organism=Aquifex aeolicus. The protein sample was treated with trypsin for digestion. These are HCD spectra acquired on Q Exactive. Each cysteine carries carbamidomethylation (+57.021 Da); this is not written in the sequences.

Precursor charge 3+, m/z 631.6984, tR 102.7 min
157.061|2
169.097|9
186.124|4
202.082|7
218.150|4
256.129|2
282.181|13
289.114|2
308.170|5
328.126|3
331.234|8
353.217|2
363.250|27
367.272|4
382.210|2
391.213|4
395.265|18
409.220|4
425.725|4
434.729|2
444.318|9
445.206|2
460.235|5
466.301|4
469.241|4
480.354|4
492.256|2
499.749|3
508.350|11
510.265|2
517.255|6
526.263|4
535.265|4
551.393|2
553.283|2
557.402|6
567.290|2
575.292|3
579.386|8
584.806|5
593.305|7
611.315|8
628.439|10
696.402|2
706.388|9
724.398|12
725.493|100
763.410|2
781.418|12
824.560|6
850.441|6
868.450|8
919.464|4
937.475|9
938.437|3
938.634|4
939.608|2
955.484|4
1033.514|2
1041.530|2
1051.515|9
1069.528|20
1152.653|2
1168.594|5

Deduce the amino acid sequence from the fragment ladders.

The precursor, m/z 631.6984 with charge state 3+, has neutral mass 1892.073 Da.

With water plus a proton (19.018) as the starting point, the y ladder from the C-terminus reads:
y2 218.150: +199.132 = tentatively A + K, order unknown
y3 331.234: +113.084 = L/I
y4 444.318: +113.084 = L/I
y5 557.402: +113.084 = L/I
y6 628.439: +71.037 = A
y7 725.493: +97.054 = P
y8 824.560: +99.067 = V
Delta mass, final y ion to intact peptide (MH+): 1068.52 = an unassigned stretch

Start at 1.007 (a proton) and follow the b series from the N-terminus:
b 308.170: +307.163 = an unassigned stretch
b 409.220: +101.050 = T
b 510.265: +101.045 = T
b 611.315: +101.050 = T
b 724.398: +113.083 = L/I
b 781.418: +57.020 = G
b 868.450: +87.032 = S
b 955.484: +87.034 = S
b 1069.528: +114.044 = N
b 1168.594: +99.066 = V

Reading, N- to C-terminus: [307.163 Da]TTTLGSSNVPALLL[199.132 Da] (unresolved stretches are given as masses). Leu and Ile weigh the same, so both are written L.

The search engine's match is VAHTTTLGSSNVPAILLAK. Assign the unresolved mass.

VAH accounts for the 307.163 gap (calc. 307.164).
AK accounts for the 199.132 gap (calc. 199.132).
The peptide's calculated mass is 1892.073 Da.

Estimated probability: 99%
Explained peaks: y7 = 725.493, y7^2 = 363.250, b11 = 1069.528, int(PAIL) = 395.265, int(PAI) = 282.181, b7 = 724.398, b8 = 781.418, int(PAILL) = 508.350, y6 = 628.439, b10-H2O = 937.475, b11-H2O = 1051.515, y4 = 444.318, b7-H2O = 706.388, int(PA) = 169.097, b9 = 868.450, int(PAILLA) = 579.386, y3 = 331.234, b6 = 611.315, int(SN) = 202.082, b6-H2O = 593.305, b9-H2O = 850.441, y8 = 824.560, y5 = 557.402, b12^2 = 584.806, b12 = 1168.594, b3 = 308.170, y2 = 218.150, b11-H2O^2 = 526.263, b4 = 409.220, b10 = 955.484, b10-H2O^2 = 469.241, b11^2 = 535.265, b9-H2O^2 = 425.725, b8^2 = 391.213, b9^2 = 434.729, b5 = 510.265, b8-H2O = 763.410, a11 = 1041.530, b5-H2O = 492.256, int(SSN) = 289.114, b8-H2O^2 = 382.210, a7 = 696.402, y12-NH3 = 1152.653